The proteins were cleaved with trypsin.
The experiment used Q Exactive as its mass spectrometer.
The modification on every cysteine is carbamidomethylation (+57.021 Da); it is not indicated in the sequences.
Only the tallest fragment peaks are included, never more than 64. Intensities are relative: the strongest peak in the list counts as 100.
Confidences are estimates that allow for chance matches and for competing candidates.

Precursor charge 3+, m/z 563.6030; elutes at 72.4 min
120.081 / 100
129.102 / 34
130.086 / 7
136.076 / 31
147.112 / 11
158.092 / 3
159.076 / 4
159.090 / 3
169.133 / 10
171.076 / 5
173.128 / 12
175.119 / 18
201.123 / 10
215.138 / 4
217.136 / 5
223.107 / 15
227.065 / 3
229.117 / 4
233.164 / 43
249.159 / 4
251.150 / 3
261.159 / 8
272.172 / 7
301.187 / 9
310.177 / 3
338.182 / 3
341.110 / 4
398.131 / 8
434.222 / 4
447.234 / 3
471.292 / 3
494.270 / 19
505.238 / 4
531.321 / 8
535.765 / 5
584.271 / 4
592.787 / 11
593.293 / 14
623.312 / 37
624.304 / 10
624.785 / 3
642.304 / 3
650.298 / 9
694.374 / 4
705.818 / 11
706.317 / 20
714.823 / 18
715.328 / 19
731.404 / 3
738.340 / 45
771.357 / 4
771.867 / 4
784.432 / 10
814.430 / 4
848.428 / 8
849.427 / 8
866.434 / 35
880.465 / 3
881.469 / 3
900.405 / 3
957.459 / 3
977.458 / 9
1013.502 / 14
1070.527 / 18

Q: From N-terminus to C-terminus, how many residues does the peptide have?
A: 14 amino acid residues.

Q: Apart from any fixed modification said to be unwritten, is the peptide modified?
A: None.

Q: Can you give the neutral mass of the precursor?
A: First m/z − 1.00728, then × 3: 1687.787 Da.

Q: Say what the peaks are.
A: 120.081: immonium F | 136.076: immonium Y | 158.092: y(1)-NH3 | 175.119: y(1) | 233.164: a(2) | 261.159: b(2) | 338.182: y(2) | 447.234: internal NGFK | 494.270: y(4) | 535.765: y(9)++ | 584.271: y(10)-NH3++ | 592.787: y(10)++ | 593.293: y(10)++ isotope | 623.312: y(5) | 650.298: y(11)++ | 705.818: y(12)-H2O++ | 706.317: y(12)-NH3++ | 714.823: y(12)++ | 715.328: y(12)++ isotope | 738.340: y(6) | 771.357: y(13)++ | 848.428: y(7)-H2O | 849.427: y(7)-H2O isotope | 866.434: y(7) | 1013.502: y(8) | 1070.527: y(9)

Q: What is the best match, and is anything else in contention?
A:
- FIEDNGFKDEGVYR	99%

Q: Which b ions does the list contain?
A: b2.

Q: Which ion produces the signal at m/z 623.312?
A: It is y(5) at m/z 623.312: the last 5 residues (EGVYR), charge 1+.

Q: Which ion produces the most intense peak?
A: m/z 120.081 is immonium F: the immonium ion of phenylalanine.

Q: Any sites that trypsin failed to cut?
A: The sequence shows 1: after K8.